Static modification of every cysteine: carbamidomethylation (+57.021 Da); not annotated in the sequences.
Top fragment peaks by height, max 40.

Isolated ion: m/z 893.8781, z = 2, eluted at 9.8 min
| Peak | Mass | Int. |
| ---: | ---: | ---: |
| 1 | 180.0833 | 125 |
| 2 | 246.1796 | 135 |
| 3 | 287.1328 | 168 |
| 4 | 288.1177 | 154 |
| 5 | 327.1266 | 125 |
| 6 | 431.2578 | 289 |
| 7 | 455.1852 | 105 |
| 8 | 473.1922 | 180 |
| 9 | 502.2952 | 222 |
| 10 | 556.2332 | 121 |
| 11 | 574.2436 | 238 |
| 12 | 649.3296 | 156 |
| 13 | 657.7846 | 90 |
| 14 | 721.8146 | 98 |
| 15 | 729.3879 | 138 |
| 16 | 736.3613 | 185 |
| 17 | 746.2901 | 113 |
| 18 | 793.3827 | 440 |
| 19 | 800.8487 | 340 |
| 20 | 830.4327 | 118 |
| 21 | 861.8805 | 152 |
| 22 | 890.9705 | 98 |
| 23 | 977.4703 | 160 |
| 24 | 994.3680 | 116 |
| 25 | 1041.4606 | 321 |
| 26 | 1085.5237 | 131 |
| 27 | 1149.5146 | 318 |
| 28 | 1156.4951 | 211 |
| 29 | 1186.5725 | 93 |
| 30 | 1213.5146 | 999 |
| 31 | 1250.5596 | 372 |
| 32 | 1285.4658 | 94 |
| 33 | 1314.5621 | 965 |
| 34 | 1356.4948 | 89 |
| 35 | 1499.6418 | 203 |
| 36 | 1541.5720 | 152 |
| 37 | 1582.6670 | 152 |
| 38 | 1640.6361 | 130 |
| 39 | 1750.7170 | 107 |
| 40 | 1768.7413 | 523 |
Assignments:
ion	m/z
y2	246.1796
internal TGQ	287.1328
b3	288.1177
b4-H2O	327.1266
y4	431.2578
b5-H2O	455.1852
b5	473.1922
y5	502.2952
b6-H2O	556.2332
b6	574.2436
y6	649.3296
y13(2+)	657.7846
y14(2+)	721.8146
y8-CH4SO	729.3879
y7	736.3613
b8	746.2901
y8	793.3827
y16(2+)	800.8487
y9-CH4SO	830.4327
prec-CH4SO(2+)	861.8805
y10-CH4SO	977.4703
b10	994.3680
y10	1041.4606
y12-CH4SO	1149.5146
y11	1156.4951
y12	1213.5146
y13-CH4SO	1250.5596
b13	1285.4658
y13	1314.5621
b14	1356.4948
y15	1499.6418
b16	1541.5720
y16-H2O	1582.6670
b17	1640.6361
Peptide call: DATGQTGDM[Oxidation]TGSM[Oxidation]AGQVK
Reliability: high, 90%
Modified residues: oxidation on M9 and oxidation on M13 | Chemical formula: C68H115N21O31S2 | Precursor error: -5.2 ppm | Intensity explained: 88% | Bonds covered: 14 of 17 | Order taken from the database: D1-A2, M9-T10, G15-Q16

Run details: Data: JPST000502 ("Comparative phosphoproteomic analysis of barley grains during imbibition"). Sample conditions: organism: Hordeum vulgare; strain: Golden Promise; material: embryo; extract: phosphopeptide enrichment (HAMMOC, titania). Digestion protease: trypsin. Run on TripleTOF 5600.